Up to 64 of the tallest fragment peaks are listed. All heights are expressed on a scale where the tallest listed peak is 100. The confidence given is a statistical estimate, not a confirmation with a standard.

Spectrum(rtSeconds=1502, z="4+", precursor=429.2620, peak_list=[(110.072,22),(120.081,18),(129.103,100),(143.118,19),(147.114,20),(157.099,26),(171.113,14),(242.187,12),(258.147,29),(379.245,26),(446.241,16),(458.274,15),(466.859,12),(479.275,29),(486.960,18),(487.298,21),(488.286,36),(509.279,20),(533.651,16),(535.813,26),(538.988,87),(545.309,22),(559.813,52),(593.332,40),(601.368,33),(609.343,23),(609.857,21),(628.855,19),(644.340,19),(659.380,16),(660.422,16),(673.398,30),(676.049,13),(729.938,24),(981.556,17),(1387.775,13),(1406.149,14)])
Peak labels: 147.114 = y1 +K | 981.556 = y8 | 559.813 = y9++ +H | 609.343 = y10++ +V | 673.398 = y11++ +K | 729.938 = y12++ +L | 486.960 = y12+++ | 538.988 = y14+++ +GV | 157.099 = b2 +VG | 129.103 = a2 | 242.187 = internal-LK | 110.072 = immonium H | 120.081 = immonium F | 487.298 = y12+++ 13C
Matches:
1. VGVLKVHLYRPFSAK, probability 0.99
Formula: C82H132N22O18; Theoretical neutral mass: 1713.0090 Da; Share of listed intensity explained: 49%; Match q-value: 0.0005; Protein: Pyruvate:ferredoxin oxidoreductase (DEACI_1060, A0A8S0XVN2); Residues: 297-311; Protein's organism: Acididesulfobacillus acetoxydans; Precursor neutral mass: 1713.019 Da; Order taken from the database: L8-A14

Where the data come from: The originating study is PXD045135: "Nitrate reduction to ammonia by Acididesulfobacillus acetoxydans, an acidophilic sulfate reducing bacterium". Derived from Acididesulfobacillus acetoxydans. Sample details: strain: DSM 29876; material: cells; medium: anoxic basal medium with glycerol and yeast extract; time: mid-exponential phase; treatment: sulfate as electron acceptor (20 mM sulfate). The peptides come from proteins digested with trypsin. Acquisition: HCD on Orbitrap Exploris 480.